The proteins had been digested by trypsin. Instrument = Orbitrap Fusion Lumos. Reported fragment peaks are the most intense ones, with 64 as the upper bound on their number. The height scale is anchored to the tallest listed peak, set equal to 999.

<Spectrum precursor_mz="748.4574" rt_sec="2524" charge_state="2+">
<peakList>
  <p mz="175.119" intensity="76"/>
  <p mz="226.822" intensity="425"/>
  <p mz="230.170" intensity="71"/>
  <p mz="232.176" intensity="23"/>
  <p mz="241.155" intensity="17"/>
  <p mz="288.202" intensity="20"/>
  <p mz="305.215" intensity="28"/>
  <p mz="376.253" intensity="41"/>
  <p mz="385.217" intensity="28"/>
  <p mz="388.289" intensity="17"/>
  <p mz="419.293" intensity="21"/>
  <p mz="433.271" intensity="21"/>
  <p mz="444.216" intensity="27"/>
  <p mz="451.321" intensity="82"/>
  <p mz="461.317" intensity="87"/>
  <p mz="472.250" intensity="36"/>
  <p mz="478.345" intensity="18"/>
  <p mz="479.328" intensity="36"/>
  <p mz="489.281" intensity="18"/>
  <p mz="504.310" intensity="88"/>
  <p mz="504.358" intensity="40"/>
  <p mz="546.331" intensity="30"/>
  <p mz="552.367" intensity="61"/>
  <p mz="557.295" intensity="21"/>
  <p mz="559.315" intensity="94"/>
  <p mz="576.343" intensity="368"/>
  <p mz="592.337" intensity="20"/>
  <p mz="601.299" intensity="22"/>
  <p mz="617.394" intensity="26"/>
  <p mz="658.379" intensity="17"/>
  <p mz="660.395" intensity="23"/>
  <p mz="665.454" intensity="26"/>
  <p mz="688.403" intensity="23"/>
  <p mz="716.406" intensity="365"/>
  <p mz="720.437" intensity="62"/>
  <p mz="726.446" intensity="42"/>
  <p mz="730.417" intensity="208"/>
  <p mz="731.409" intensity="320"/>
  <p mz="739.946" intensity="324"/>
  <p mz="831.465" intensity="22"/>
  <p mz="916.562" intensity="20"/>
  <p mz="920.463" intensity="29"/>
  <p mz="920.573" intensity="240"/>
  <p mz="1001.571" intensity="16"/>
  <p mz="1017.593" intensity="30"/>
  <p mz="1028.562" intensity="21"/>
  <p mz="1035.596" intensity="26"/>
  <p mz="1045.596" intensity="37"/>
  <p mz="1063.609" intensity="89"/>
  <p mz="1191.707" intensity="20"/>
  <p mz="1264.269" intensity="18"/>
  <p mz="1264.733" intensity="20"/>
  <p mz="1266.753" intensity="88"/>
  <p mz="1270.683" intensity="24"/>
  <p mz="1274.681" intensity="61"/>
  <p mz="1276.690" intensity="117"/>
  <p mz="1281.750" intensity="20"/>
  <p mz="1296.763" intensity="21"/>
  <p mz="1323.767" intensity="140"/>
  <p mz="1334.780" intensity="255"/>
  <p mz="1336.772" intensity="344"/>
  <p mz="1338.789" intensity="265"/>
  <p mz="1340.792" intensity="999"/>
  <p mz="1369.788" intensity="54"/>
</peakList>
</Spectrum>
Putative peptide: (+304.21)-RDPASLTK(+304.21) (high)
Elemental formula: C53[13C]14H116N14[15N]4O19 | Error: -0.9 ppm | Explained intensity: 23% | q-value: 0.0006 | Observed mass: 1494.900 Da | Order not fixed by the main ion series: P3-S5
Fragment matches:
cleaved tag 305.215
y1 451.321
b1 461.317
y2 552.367
b2-NH3 559.315
b2 576.343
y3 665.454
precursor-NH3++ 739.946
b5 831.465
y6 920.573
y7-H2O 1017.593
b7-NH3 1028.562
y7 1035.596
b7 1045.596